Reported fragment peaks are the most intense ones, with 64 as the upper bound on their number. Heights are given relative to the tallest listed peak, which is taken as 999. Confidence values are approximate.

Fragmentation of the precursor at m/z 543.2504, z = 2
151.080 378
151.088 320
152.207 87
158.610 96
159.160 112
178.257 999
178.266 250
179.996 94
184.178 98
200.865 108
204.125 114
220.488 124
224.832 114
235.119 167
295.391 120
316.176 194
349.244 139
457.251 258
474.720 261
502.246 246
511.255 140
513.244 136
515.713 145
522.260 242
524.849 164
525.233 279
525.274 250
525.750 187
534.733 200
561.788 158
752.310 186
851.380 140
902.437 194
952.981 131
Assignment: HPVDDIDKM(ox)
P(correct): 99%
Also possible: n/a
PTMs: oxidation on M9; Chemical formula: C45H72N12O17S; Theoretical neutral mass: 1084.4859 Da; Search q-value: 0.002; Protein's organism: Homo sapiens; Precursor neutral mass: 1084.486 Da; Order not fixed by the main ion series: I6-M9
Explained peaks:
b2 235.12
b3-H2O 316.18
y8++ 474.72
y4 522.26
precursor-NH3++ 534.73
y6 752.31
y7 851.38
b8-H2O 902.44

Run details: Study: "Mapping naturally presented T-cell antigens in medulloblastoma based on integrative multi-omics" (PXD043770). The sample analysed here came from Homo sapiens. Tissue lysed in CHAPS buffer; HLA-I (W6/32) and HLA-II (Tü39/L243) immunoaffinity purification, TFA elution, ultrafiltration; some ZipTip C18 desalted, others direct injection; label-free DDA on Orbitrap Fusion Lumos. Experimental condition: material: brain tumor tissue; clinical group: medulloblastoma; extract: HLA class I immunoprecipitation (W6/32). Protease treatment was omitted before the peptides were measured. Data were collected with CID fragmentation on Orbitrap Fusion Lumos.